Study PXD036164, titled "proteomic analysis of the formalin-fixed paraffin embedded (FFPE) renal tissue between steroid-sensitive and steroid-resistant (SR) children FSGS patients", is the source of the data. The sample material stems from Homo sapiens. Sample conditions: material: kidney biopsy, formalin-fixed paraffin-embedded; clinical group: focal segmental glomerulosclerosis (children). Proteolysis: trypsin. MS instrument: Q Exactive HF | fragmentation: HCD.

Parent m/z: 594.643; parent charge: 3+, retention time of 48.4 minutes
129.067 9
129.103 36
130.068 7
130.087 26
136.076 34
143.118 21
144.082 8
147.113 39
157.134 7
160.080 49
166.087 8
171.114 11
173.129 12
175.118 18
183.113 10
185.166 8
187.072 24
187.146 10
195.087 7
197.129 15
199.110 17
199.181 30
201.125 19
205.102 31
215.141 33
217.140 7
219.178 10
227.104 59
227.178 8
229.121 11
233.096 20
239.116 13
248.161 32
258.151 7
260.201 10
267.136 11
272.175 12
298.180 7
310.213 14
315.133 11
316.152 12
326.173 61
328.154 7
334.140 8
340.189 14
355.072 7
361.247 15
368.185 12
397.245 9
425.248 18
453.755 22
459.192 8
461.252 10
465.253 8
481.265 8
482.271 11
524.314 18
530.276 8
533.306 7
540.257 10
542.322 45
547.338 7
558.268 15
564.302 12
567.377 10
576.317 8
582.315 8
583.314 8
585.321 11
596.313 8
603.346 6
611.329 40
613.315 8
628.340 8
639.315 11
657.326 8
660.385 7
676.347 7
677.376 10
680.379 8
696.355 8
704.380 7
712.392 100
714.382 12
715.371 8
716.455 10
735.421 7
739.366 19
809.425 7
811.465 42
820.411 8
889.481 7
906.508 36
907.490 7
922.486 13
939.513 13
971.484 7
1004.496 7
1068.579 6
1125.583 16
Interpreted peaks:
712.392	y6
326.173	internal-PEV
811.465	y7
147.113	y1
129.103	y1-H2O
136.076	imm. Y
248.161	y2
205.102	a2
130.087	y1-NH3
233.096	b2
524.314	y4
1125.583	y10
558.268	b5
361.247	y3
922.486	y8-NH3
939.513	y8
639.315	b6-H2O
315.133	internal-GEQ
461.252	y8-H2O++
540.257	b5-H2O
459.192	b4
657.326	b6
328.154	internal-TPE
First choice: MTPEVVGEQVTSYLTK
Est. probability: 99%
Formula: C78H128N18O27S
Share of listed intensity explained: 37%
Bonds covered: 11 of 15
From protein: Cytosolic non-specific dipeptidase (CNDP2, Q96KP4)
Species: Homo sapiens
Specificity: one end was not made by the enzyme
Stretches of unproven order: M1-T2, P3-E4, G7-E8, T11-S12